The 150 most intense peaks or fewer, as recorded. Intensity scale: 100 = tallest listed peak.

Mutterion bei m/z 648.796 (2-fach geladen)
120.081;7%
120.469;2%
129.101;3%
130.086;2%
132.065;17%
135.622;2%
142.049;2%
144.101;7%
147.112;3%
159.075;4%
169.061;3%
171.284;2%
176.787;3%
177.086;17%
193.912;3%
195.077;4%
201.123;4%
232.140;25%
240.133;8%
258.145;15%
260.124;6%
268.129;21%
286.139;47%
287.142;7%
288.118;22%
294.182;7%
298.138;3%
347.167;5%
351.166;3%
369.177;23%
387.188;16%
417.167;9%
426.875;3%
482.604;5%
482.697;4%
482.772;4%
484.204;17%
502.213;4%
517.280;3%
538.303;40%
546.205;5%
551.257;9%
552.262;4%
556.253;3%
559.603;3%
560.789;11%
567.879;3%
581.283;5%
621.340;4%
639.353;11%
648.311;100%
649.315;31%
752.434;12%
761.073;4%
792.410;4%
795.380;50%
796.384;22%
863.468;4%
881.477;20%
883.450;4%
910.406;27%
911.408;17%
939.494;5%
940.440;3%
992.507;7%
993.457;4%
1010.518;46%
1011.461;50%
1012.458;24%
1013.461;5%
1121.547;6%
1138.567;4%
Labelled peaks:
232.140	y2 +GR
347.167	y3 +D
551.257	y5 +GF
795.380	y7 +FP
910.406	y8 +D
1011.461	y9 +T
286.139	b3 +[Formyl]-GTV
387.188	b4 +T
502.213	b5 +D
169.061	b2-H2O
268.129	b3-H2O
369.177	b4-H2O
484.204	b5-H2O
159.075	a2
258.145	a3
201.123	internal TV
120.081	imm F
287.142	b3 13C
552.262	y5 13C
796.384	y7 13C
911.408	y8 13C
1012.458	y9 13C
1013.461	y9 13C2
Sequence: [Formyl]-GTVTDFPGFDGR
Probability: 80%
Not ruled out: GT[Formyl]VTDFPGFDGR (confidence 10%)
Positional isomers that this scan does not fully resolve.
Organism: Mus musculus
Measured neutral mass: 1295.577 Da

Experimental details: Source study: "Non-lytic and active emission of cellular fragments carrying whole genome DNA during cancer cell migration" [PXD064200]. Material from Mus musculus was analysed. Protease used: trypsin. Analysis was carried out on Orbitrap Fusion.